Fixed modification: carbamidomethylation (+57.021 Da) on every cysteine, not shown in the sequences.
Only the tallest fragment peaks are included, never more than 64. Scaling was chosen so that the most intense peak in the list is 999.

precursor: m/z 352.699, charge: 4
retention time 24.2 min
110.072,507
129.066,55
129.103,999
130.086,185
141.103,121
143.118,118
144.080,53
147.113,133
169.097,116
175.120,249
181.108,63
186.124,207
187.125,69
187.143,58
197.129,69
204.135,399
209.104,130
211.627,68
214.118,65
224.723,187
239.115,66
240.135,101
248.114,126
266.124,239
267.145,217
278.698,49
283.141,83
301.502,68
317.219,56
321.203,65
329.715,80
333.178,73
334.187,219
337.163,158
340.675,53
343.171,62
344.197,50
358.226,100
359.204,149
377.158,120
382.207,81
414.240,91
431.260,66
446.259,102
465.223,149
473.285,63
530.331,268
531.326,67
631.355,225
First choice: GAHAQLDGKVNIGK [confident]
Modifications: none
Elemental formula: C60H102N20O19
Calculated monoisotopic mass: 1406.7630 Da
Intensity explained: 62%
Bond coverage: 11 of 13
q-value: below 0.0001
Neutral mass: 1406.767 Da
Residues whose order the peaks leave open: G1-A2, L6-D7
Assigned peaks: immonium H = 110.072; b2+ = 129.066; y1-H2O+ = 129.103; y1-NH3+ = 130.086; y1+ = 147.113; int AH-CO = 181.108; y2-H2O+ = 186.124; y2-H2O+ M+1 = 187.125; y2+ = 204.135; int AH = 209.104; int VN = 214.118; b3-H2O+ = 248.114; b3+ = 266.124; y3+ = 317.219; y6-NH3++ = 321.203; y6++ = 329.715; b4+ = 337.163; y7++ = 358.226; y4-NH3+ = 414.240; y4+ = 431.260; b5+ = 465.223; y5+ = 530.331; y12-H2O++ = 631.355

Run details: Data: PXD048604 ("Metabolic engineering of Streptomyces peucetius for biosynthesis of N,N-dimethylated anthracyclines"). The analysed material came from Streptomyces peucetius subsp. caesius. Proteolysis was carried out with trypsin. Run on Q Exactive HF, fragmented with HCD.